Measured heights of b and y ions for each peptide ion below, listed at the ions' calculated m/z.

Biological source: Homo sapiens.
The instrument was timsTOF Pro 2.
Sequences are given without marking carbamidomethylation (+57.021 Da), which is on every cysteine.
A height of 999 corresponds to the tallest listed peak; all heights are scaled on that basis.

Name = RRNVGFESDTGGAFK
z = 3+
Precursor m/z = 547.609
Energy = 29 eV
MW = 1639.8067
294.181  462 [y2]
365.218  204 [y3]
422.240  265 [y4]
430.230  721 [b7^2]
479.261  182 [y5]
526.321  250 [b4]
531.260  593 [b9^2]
580.309  280 [y6]
610.294  252 [b11^2]
638.805  999 [b12^2]
674.324  245 [b13^2]
747.858  772 [b14^2]
782.368  76 [y8]
859.453  103 [b7]
911.411  290 [y9]
1058.479  265 [y10]
1214.569  108 [y12]
1219.581  28 [b11]
1347.640  149 [b13]

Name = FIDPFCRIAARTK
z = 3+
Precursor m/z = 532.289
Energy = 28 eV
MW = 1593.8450
261.160  203 [b2]
376.187  178 [b3]
488.279  127 [y8^2]
546.336  141 [y5]
561.814  230 [y9^2]
596.303  170 [b10^2]
610.340  622 [y10^2]
659.420  62 [y6]
667.854  999 [y11^2]
674.353  98 [b11^2]
724.396  431 [y12^2]
936.440  39 [b7]

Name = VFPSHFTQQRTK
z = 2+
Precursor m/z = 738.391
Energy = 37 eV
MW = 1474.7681
431.229  712 [b4]
532.320  999 [y4]
568.288  176 [b5]
660.379  980 [y5]
761.426  694 [y6]
816.404  777 [b7]
908.495  777 [y7]
1045.554  694 [y8]
1132.586  592 [y9]
1229.639  916 [y10]

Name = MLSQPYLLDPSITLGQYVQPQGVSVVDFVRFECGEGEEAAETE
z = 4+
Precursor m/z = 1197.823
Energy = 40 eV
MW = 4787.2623
249.108  816 [y2]
378.151  851 [y3]
449.188  310 [y4]
460.222  591 [b4]
520.225  479 [y5]
833.423  169 [b7]
835.332  809 [y8]
946.507  479 [b8]
964.374  513 [y9]
1061.534  535 [b9]
1158.586  844 [b10]
1208.534  520 [y22^2]
1310.469  563 [y12]
1321.090  774 [y24^2]
1385.119  732 [y25^2]
1608.725  999 [y29^2]

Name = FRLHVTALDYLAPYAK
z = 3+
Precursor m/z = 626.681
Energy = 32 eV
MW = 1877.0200
277.664  581 [b4^2]
327.198  530 [b5^2]
377.722  489 [b6^2]
413.240  948 [b7^2]
417.261  270 [b3]
469.782  591 [b8^2]
478.266  540 [y4]
527.284  887 [y9^2]
527.296  943 [b9^2]
549.303  403 [y5]
554.320  479 [b4]
562.803  275 [y10^2]
608.827  459 [b10^2]
653.388  133 [b5]
662.387  999 [y6]
662.861  280 [y12^2]
665.369  418 [b11^2]
700.888  586 [b12^2]
754.436  316 [b6]
825.451  296 [y7]
825.473  326 [b7]
830.946  46 [b14^2]
865.983  392 [y15^2]
938.557  189 [b8]
940.477  810 [y8]
1053.562  382 [y9]
1053.584  520 [b9]
1124.599  306 [y10]
1216.647  250 [b10]
1225.646  500 [y11]
1329.731  642 [b11]

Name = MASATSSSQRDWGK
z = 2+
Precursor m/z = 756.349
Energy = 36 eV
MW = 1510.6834
361.154  326 [b4]
390.214  500 [y3]
462.202  631 [b5]
505.241  846 [y4]
661.342  999 [y5]
789.400  381 [y6]
876.432  742 [y7]
963.464  590 [y8]
1007.457  395 [b10]
1050.496  430 [y9]
1122.484  465 [b11]
1151.544  375 [y10]
1222.581  375 [y11]
1308.564  513 [b12]
1309.613  194 [y12]
1365.585  597 [b13]
1380.650  236 [y13]

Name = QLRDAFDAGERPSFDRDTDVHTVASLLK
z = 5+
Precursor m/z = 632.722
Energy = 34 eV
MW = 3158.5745
260.197  435 [y2]
484.300  999 [y9^2]
531.350  590 [y5]
630.419  233 [y6]
731.466  357 [y7]
846.410  383 [b7]
853.400  500 [b15^2]
868.525  581 [y8]
974.469  237 [b9]

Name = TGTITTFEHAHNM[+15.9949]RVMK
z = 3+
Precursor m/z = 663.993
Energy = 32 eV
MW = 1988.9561
260.124  459 [b3]
474.256  277 [b5]
570.282  718 [y9^2]
634.803  368 [y10^2]
680.358  272 [y5]
708.337  813 [y11^2]
758.861  411 [y12^2]
794.401  316 [y6]
809.385  874 [y13^2]
865.927  999 [y14^2]
916.451  856 [y15^2]
931.460  164 [y7]
944.961  445 [y16^2]
1002.497  281 [y8]
1139.556  303 [y9]
1268.599  151 [y10]

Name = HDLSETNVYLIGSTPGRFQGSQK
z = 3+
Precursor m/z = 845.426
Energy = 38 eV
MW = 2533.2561
253.093  927 [b2]
362.203  717 [y3]
366.177  724 [b3]
448.709  753 [b8^2]
453.209  507 [b4]
625.318  304 [y12^2]
643.325  919 [b11^2]
797.342  999 [b7]
850.453  579 [y7]
896.411  297 [b8]
977.013  739 [y18^2]
1041.534  652 [y19^2]
1059.474  391 [b9]
1141.592  434 [y21^2]
1199.106  948 [y22^2]
1475.797  376 [y14]

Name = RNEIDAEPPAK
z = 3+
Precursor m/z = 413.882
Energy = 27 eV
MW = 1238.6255
271.151  313 [b2]
271.153  393 [y5^2]
315.203  250 [y3]
400.194  359 [b3]
412.255  999 [y4]
513.278  244 [b4]
541.298  241 [y5]
628.305  359 [b5]
699.342  408 [b6]
727.362  459 [y7]
828.385  175 [b7]

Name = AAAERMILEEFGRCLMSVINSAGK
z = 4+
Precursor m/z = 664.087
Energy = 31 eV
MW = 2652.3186
476.246  381 [y5]
499.262  469 [b5]
589.330  360 [y6]
659.827  999 [b12^2]
668.347  669 [y12^2]
696.858  407 [y13^2]
856.471  489 [b8]
899.435  402 [y16^2]
906.471  134 [y9]
939.955  968 [b16^2]
955.977  201 [y17^2]
985.514  57 [b9]
1114.556  98 [b10]

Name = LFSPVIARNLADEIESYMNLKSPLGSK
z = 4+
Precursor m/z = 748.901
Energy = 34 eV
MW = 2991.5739
261.160  606 [b2]
348.192  549 [b3]
537.802  235 [y10^2]
544.313  521 [b5]
588.335  421 [y6]
716.430  400 [y7]
727.371  999 [y13^2]
943.557  471 [y9]

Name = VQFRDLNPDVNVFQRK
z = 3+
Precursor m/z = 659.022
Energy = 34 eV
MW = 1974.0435
228.134  426 [b2]
323.669  379 [b5^2]
375.203  408 [b3]
396.230  144 [y6^2]
437.233  281 [b7^2]
445.764  397 [y7^2]
543.272  368 [b9^2]
551.804  224 [y9^2]
578.341  523 [y4]
592.807  346 [b10^2]
608.825  462 [y10^2]
646.331  534 [b5]
649.828  429 [b11^2]
677.409  310 [y5]
699.362  206 [b12^2]
759.415  397 [b6]
791.452  184 [y6]
873.458  252 [b7]
874.466  999 [y14^2]
890.521  245 [y7]
938.495  325 [y15^2]
1005.548  263 [y8]
1085.537  310 [b9]
1102.600  209 [y9]
1184.606  390 [b10]
1216.643  270 [y10]
1298.649  173 [b11]